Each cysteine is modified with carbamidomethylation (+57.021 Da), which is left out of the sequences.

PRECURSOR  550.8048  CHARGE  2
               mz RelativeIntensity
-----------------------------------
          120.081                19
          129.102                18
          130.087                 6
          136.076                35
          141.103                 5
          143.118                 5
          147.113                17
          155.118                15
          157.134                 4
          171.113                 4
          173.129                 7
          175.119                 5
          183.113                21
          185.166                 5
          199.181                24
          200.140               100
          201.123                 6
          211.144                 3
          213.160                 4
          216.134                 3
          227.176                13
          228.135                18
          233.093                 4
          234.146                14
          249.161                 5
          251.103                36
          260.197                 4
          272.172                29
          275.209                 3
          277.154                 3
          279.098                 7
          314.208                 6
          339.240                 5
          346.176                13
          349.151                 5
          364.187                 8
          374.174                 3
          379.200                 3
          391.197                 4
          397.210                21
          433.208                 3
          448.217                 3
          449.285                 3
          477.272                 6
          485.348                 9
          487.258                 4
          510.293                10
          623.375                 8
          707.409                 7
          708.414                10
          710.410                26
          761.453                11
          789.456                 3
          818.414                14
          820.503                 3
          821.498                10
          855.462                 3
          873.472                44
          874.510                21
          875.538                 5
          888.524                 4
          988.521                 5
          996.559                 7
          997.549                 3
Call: NLYSLLYSK
Certainty: 99%
Modified residues: none
Molecular formula: C52H81N11O15
Fragment assignments: 129.102 = y1-H2O, 130.087 = y1-NH3, 136.076 = Y immonium, 147.113 = y1, 173.129 = internal SL-CO, 183.113 = internal SL-H2O, 199.181 = internal LL-CO, 200.140 = a2, 201.123 = internal SL, 216.134 = y2-H2O, 227.176 = internal LL, 228.135 = b2, 233.093 = internal YS-H2O, 234.146 = y2, 249.161 = internal LY-CO, 251.103 = internal YS, 277.154 = internal LY, 314.208 = internal SLL, 346.176 = internal LYS-H2O, 364.187 = internal LYS, 374.174 = b3-NH3, 379.200 = y3-H2O, 391.197 = b3, 397.210 = y3, 477.272 = internal LYSL, 510.293 = y4, 623.375 = y5, 710.410 = y6, 855.462 = y7-H2O, 873.472 = y7

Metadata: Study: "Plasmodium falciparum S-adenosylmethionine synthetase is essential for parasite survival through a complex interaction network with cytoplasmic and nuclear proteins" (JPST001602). Experimental condition: organism: Plasmodium falciparum; strain: NF54; extract: streptavidin pull-down of biotinylated proteins; method: nanoLC-MS/MS Orbitrap Exploris 480 DDA positive mode. Peptides were produced with trypsin as the protease. The fragmentation method was HCD.